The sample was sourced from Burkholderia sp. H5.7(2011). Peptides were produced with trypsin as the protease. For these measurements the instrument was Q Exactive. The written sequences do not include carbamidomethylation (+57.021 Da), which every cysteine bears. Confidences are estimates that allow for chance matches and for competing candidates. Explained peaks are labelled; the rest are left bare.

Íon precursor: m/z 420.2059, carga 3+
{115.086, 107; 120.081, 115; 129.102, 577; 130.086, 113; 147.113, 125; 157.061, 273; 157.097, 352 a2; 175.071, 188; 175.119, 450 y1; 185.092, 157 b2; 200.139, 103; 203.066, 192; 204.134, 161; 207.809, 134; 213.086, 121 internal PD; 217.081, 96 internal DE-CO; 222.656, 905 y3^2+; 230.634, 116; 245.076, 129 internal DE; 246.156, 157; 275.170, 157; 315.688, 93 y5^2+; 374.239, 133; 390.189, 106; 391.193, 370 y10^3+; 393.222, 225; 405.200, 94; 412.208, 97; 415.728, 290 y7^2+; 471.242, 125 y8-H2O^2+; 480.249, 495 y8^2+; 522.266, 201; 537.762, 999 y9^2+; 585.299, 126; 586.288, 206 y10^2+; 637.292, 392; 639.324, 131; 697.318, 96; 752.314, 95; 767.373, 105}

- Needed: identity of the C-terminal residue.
  Arginine (R).

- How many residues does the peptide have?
  11 amino acid residues.

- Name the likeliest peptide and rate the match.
  SPDEAEADIRR
Confidence in the match: firm